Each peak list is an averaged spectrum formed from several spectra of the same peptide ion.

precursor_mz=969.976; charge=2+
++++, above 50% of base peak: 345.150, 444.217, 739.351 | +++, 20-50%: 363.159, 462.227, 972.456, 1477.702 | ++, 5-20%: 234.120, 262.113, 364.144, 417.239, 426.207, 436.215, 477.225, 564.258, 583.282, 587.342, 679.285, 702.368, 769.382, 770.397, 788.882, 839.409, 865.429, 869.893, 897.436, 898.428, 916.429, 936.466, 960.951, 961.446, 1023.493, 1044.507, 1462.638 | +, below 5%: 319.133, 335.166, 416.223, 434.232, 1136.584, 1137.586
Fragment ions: 234.12 = a2, 262.11 = b2, 335.17 = a3, 345.15 = b3-H2O, 363.16 = b3, 417.24 = y3, 434.23 = a4, 444.22 = b4-H2O, 462.23 = b4, 587.34 = y5, 702.37 = y6, 739.35 = y13^2, 788.88 = y14^2, 839.41 = y15^2, 865.43 = y7, 898.43 = b8-H2O, 916.43 = b8, 936.47 = y8, 960.95 = prec-H2O^2, 961.45 = prec-NH3^2, 1023.49 = y9, 1136.58 = y10, 1137.59 = y10 M+1, 1477.70 = y13
Interpretation: NFTVPEDLSAYDGIELR
Confidence: 99%
Runners-up: none in contention
Mods: none | Intensity explained: 74% | Order not shown by the fragments: N1-F2, P5-D7, G13-I14, E15-R17

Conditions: The sample analysed here came from Zea mays. Frag. method: CID.